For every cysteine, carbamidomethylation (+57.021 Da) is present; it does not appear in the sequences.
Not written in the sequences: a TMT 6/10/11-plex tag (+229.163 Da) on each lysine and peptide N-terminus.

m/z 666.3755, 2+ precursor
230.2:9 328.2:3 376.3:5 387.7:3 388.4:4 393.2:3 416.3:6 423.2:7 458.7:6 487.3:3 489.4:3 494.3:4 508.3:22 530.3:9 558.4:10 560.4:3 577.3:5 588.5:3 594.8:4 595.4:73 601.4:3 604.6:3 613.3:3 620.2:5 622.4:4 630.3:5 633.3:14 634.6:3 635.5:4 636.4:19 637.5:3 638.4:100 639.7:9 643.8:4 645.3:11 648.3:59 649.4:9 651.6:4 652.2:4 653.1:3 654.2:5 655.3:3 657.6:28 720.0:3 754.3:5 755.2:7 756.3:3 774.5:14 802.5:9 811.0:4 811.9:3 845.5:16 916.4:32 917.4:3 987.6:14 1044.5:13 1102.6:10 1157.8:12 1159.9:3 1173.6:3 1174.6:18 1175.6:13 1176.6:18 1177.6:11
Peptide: WNMLAAAGLR
Posterior probability: 99%
Theoretical neutral mass: 1330.7383 Da
Precursor error: -1.4 ppm
Backbone bonds with an ion: 7 of 9
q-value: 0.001
Order taken from the database: M3-L4
Peak labels: 328.2 y3-NH3, 388.4 a1, 487.3 y5, 530.3 b2, 558.4 y6, 633.3 a3, 657.6 prec-H2O^2+, 774.5 b4, 802.5 y8, 845.5 b5, 916.4 y9, 917.4 y9 iso1, 987.6 b7, 1044.5 b8, 1157.8 b9

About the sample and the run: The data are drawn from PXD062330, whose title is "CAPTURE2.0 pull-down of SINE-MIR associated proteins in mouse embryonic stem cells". The specimen is from Mus musculus. Recorded for this sample: strain: embryonic stem cells; material: cells; extract: CAPTURE2.0 biotin pull-down (biotinylated dCas9 with MIR-targeting sgRNAs). Protein cleavage by trypsin. Spectra were recorded on Orbitrap Eclipse using CID fragmentation. Fragment masses are of low resolution, good to about 0.5 m/z.